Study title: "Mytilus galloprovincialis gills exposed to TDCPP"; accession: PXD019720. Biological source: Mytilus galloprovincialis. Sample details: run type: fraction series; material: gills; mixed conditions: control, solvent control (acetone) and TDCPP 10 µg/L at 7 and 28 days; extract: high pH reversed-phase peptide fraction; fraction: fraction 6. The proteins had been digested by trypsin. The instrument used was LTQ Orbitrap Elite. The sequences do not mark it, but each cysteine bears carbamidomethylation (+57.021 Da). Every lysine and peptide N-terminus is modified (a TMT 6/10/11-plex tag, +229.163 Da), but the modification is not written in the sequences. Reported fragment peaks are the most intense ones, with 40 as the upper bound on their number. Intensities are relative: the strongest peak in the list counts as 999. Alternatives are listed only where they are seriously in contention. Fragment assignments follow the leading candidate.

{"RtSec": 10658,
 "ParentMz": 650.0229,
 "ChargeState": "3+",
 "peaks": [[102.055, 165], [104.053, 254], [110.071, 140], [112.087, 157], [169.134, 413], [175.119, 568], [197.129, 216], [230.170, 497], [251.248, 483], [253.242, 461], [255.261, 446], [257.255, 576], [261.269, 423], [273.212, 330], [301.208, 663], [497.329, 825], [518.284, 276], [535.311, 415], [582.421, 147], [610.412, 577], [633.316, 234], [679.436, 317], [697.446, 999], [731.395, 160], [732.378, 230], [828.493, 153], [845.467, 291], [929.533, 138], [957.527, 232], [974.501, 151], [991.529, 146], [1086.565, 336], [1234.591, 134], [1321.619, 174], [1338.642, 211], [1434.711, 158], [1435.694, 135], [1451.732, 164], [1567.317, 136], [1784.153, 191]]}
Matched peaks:
175.119  y_1 +R
535.311  y_4 +GFR
991.529  y_8
1338.642  y_11 +SME
1451.732  y_12 +L
301.208  b_1 +A
497.329  b_3 +PV
610.412  b_4 +L
697.446  b_5 +S
828.493  b_6 +M
957.527  b_7 +E
1086.565  b_8 +E
518.284  y_4-NH3
633.316  y_5-NH3
731.395  y_6-H2O
732.378  y_6-NH3
845.467  y_7-NH3
974.501  y_8-NH3
1234.591  y_10-NH3
1321.619  y_11-NH3
1434.711  y_12-NH3
679.436  b_5-H2O
273.212  a_1
582.421  a_4
929.533  a_7
169.134  PV-CO internal
197.129  PV internal
102.055  immonium E
104.053  immonium M
112.087  immonium R-NH3
230.170  tag ion
Possible identities: {"APVLSMEELVDGFRR": 0.99}
Bonds covered: 9 of 14 | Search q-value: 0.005 | Specificity: one end was not made by the enzyme | Order not fixed by the main ion series: P2-V3, L9-D11, G12-R14